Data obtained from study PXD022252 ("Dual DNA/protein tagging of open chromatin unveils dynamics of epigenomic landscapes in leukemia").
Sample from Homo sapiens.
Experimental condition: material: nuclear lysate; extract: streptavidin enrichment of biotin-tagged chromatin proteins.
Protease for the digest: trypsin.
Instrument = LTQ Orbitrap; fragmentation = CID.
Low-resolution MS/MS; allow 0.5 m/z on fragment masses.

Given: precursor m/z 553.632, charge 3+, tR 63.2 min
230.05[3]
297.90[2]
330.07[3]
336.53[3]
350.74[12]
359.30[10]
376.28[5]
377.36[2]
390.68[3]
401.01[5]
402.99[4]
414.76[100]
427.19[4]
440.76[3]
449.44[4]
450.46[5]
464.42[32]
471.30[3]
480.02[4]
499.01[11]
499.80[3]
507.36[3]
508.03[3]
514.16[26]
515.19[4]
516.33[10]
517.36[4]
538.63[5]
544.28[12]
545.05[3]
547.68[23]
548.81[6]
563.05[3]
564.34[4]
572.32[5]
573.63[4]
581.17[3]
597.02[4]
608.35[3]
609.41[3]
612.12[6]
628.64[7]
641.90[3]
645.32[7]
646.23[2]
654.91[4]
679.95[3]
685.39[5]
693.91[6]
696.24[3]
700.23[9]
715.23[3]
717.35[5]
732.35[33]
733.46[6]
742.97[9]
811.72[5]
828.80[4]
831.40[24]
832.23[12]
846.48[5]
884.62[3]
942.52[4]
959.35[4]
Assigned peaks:
* 516.33 = y(4)
* 645.32 = y(5) +E
* 732.35 = y(6) +S
* 831.40 = y(7) +V
* 641.90 = y(10)^2 +HWQ
* 514.16 = b(2) +[TMT6plex]-FH
* 700.23 = b(3) +W
* 350.74 = b(3)^2
* 414.76 = b(4)^2 +Q
* 464.42 = b(5)^2 +V
* 572.32 = b(7)^2 +SE
* 685.39 = b(9)^2 +IL
* 742.97 = b(10)^2 +D
* 499.01 = b(6)-18^2
* 547.68 = precursor-18^3
* 515.19 = b(2) M+1
* 517.36 = y(4) M+1
* 646.23 = y(5) M+1
* 733.46 = y(6) M+1
* 832.23 = y(7) M+1
Assignment: [TMT6plex]-FHWQVSEILDR
Assignment confidence: 99%
Lower-ranked matches: none
Molecular formula: C74[13C]4H116N19[15N]O20
Calculated monoisotopic mass: 1657.8779 Da
Bond coverage: 9 of 10
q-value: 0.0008
Species: Homo sapiens